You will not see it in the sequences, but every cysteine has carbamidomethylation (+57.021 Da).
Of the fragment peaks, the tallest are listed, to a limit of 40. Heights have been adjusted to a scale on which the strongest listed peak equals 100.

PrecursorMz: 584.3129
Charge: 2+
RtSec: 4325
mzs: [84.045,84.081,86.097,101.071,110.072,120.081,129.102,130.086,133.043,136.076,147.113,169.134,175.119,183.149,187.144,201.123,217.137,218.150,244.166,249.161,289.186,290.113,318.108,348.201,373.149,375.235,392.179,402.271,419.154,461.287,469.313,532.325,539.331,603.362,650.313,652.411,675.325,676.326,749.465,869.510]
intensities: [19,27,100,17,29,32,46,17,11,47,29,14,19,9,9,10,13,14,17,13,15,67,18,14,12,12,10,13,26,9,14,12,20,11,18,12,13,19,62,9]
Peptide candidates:
* N[Ammonia-loss]GYTPLHIAAK: 0.70
* something else: 0.30
Assigned peaks: y1 = 147.11; y2 = 218.15; y3 = 289.19; y4 = 402.27; y5 = 539.33; y6 = 652.41; y7 = 749.47; y7++ = 375.24; b3 = 318.11; b4 = 419.15; y1-H2O = 129.10; y1-NH3 = 130.09; y2-NH3 = 201.12; a3 = 290.11; int. PLH = 348.20; int. PLHI = 461.29; int. PLHIA = 532.33; int. PLHIAA = 603.36; Imm-K-NH3 = 84.08; Imm-L/I = 86.10; Imm-H = 110.07; Imm-Y = 136.08

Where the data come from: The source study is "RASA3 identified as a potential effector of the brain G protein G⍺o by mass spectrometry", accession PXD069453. Species sampled: Mus musculus. Conditions of this sample: material: whole brain lysate immunoprecipitate; treatment: anti-Gαo IP, GDP; dose: 100 µM nucleotide; extract: gel plug in-gel tryptic digest. Digestion enzyme: trypsin. Instrument | Q Exactive Plus.